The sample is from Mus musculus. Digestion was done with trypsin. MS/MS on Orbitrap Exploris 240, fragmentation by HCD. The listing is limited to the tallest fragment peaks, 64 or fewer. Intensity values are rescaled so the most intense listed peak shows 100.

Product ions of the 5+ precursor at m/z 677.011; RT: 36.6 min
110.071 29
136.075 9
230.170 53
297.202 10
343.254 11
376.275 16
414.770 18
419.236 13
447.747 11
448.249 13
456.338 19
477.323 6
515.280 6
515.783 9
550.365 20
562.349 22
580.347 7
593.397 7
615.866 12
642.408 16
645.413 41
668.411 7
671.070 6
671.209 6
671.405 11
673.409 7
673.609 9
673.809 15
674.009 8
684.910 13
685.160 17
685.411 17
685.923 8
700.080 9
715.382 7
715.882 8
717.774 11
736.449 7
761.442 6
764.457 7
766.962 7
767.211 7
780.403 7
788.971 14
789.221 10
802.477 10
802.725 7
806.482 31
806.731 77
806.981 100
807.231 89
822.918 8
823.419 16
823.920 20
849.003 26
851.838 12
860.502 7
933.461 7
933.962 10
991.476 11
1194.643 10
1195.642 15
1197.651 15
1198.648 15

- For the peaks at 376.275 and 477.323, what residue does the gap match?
  Difference 101.048, in line with threonine (T) (residue mass 101.048).

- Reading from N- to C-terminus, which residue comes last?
  Lysine, K.

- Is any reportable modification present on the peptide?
  Yes. Reportable: a TMT 6/10/11-plex tag on the N-terminus, a TMT 6/10/11-plex tag on K4, a TMT 6/10/11-plex tag on K10, a TMT 6/10/11-plex tag on K18 and a TMT 6/10/11-plex tag on K22.

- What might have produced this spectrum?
  (tmt)-SGPK(tmt)PFSAPK(tmt)PQTSPSPK(tmt)PATK(tmt) (99%)

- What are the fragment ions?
  376.275 y(1), 477.323 y(2), 645.413 y(4), 550.365 y(6)²⁺, 642.408 y(8)²⁺, 685.923 y(9)²⁺, 736.449 y(10)²⁺, 849.003 y(12)²⁺, 717.774 y(14)³⁺, 851.838 y(18)³⁺, 414.770 b(4)²⁺, 580.347 b(7)²⁺, 615.866 b(8)²⁺, 562.349 b(10)³⁺, 671.070 b(13)³⁺, 700.080 b(14)³⁺, 761.442 b(16)³⁺, 673.409 precursor-H2O⁵⁺, 673.609 precursor-NH3⁵⁺, 230.170 cleaved tag, 671.405 b(13)³⁺ iso1, 673.809 precursor-NH3⁵⁺ iso1, 674.009 precursor-NH3⁵⁺ iso2

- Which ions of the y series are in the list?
  y1, y2, y4, y6, y8, y9, y10, y12, y14 and y18.

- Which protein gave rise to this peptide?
  Adenylyl cyclase-associated protein 1 (Cap1, P40124), residues 294 to 315.

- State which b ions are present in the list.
  b4, b7, b8, b10, b13, b14 and b16.